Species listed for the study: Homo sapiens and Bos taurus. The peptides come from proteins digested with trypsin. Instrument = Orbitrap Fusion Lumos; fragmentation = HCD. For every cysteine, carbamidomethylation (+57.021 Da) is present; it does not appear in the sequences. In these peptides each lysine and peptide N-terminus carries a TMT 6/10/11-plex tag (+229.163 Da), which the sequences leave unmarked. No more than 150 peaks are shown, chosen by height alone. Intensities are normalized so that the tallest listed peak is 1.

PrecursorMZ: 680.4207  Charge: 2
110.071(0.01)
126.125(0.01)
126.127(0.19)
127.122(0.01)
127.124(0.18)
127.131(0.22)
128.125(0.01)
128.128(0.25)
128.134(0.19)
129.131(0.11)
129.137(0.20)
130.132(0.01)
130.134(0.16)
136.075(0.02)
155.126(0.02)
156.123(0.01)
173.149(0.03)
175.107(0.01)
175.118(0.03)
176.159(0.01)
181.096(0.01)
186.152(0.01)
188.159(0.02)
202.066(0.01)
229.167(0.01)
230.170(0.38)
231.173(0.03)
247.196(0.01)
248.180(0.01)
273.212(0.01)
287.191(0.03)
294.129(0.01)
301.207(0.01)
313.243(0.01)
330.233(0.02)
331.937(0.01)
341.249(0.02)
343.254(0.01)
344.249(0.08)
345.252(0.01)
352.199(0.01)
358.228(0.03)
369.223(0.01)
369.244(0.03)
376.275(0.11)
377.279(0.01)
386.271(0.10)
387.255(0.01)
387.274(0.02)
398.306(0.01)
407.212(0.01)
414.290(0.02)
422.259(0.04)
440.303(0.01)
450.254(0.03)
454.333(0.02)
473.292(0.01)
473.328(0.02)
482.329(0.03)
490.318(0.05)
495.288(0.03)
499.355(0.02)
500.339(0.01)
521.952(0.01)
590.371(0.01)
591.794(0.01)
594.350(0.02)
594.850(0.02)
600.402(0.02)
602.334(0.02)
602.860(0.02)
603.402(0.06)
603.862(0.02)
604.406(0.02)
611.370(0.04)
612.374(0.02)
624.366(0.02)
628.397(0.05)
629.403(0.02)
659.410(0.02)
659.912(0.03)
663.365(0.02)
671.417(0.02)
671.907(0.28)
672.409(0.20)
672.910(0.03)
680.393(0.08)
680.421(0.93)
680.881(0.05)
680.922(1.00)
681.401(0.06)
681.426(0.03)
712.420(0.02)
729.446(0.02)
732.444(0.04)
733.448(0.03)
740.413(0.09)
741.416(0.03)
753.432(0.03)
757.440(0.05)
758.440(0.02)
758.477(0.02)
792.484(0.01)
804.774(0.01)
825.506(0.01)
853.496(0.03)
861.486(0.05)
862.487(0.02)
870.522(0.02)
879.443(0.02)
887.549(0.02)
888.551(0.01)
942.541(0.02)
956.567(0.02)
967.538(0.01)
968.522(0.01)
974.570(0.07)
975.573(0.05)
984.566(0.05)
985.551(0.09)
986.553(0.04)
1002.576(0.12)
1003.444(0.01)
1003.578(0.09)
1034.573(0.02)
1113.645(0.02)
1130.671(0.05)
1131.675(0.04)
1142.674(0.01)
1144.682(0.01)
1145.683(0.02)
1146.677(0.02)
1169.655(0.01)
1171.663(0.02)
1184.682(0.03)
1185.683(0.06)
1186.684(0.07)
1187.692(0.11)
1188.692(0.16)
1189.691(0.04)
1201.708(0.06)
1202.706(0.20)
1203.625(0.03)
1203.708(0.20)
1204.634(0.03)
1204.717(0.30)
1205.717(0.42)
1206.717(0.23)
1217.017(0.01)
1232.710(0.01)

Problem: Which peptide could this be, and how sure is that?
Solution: RIEELNK, secure

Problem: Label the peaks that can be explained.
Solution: 126.125 = tag reporter; 126.127 = tag reporter; 127.122 = tag reporter; 127.124 = tag reporter; 127.131 = tag reporter; 128.125 = tag reporter; 128.128 = tag reporter; 128.134 = tag reporter; 129.131 = tag reporter; 129.137 = tag reporter; 130.132 = tag reporter; 130.134 = tag reporter; 230.170 = whole tag; 231.173 = whole tag 13C; 376.275 = y1; 377.279 = y1 13C; 386.271 = b1; 387.274 = b1 13C; 473.292 = y2-NH3; 482.329 = b2-NH3; 490.318 = y2; 499.355 = b2; 600.402 = a3; 603.402 = y3; 604.406 = y3 13C; 611.370 = b3-NH3; 612.374 = b3-NH3 13C; 628.397 = b3; 629.403 = b3 13C; 671.417 = prec-H2O²⁺; 671.907 = prec-NH3²⁺; 672.409 = prec-NH3²⁺ 13C; 672.910 = prec-NH3²⁺ 13C2; 680.421 = prec²⁺; 680.922 = prec²⁺ 13C; 681.426 = prec²⁺ 13C2; 729.446 = a4; 732.444 = y4; 733.448 = y4 13C; 740.413 = b4-NH3; 741.416 = b4-NH3 13C; 757.440 = b4; 758.440 = b4 13C; 853.496 = b5-NH3; 861.486 = y5; 862.487 = y5 13C; 870.522 = b5; 956.567 = y6-H2O; 967.538 = b6-NH3; 974.570 = y6; 975.573 = y6 13C; 984.566 = b6

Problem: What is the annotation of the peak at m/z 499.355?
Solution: The peak at m/z 499.355 is assigned to b2, which represents the first 2 residues (RI), charge 1+.

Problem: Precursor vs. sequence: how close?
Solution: The expected m/z is 680.4216, making the error -1.4 ppm.

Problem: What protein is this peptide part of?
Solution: Metastasis-associated protein MTA1 (MTA1, Q13330, Homo sapiens), residues 26 to 32 (shared; other genes: 8).